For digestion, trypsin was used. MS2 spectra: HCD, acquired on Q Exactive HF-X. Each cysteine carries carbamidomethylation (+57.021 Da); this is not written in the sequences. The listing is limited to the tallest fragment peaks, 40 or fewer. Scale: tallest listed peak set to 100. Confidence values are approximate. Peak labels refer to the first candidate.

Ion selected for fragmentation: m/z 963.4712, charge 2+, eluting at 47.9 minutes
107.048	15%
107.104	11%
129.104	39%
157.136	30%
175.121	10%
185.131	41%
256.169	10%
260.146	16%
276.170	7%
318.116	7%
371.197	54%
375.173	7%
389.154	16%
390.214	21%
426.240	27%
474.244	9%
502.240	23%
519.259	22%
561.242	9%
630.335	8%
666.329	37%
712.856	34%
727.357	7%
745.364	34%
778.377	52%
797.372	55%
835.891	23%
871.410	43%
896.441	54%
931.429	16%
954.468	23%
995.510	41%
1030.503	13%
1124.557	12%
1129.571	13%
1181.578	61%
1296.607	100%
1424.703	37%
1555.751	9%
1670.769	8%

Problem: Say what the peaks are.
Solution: 175.121 = y1 +R, 276.170 = y2 +T, 390.214 = y3 +N, 519.259 = y4 +E, 666.329 = y5 +F, 797.372 = y6 +M, 896.441 = y7 +V, 995.510 = y8 +V, 1124.557 = y9 +E, 1181.578 = y10 +G, 1296.607 = y11 +D, 1424.703 = y12 +K, 712.856 = y12++, 1555.751 = y13 +M, 778.377 = y13++, 1670.769 = y14 +D, 835.891 = y14++, 871.410 = y15++ +A, 185.131 = b2 +AI, 256.169 = b3 +A, 371.197 = b4 +D, 502.240 = b5 +M, 630.335 = b6 +K, 745.364 = b7 +D, 931.429 = b9 +GE, 1030.503 = b10 +V, 1129.571 = b11 +V, 727.357 = b7-H2O, 157.136 = a2, 474.244 = a5, 954.468 = precursor-H2O++, 260.146 = internal MK, 318.116 = internal ADM, 375.173 = internal DMK

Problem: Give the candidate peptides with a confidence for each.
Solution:
1) AIADMKDGEVVMFENTR: confident

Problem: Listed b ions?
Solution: b2, b3, b4, b5, b6, b7, b9, b10 and b11.

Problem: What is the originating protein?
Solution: Phosphoglycerate kinase (pgk, A0A5F0N648, Carnobacterium divergens), residues 103 to 119.

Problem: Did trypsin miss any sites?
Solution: 1 altogether: after K6.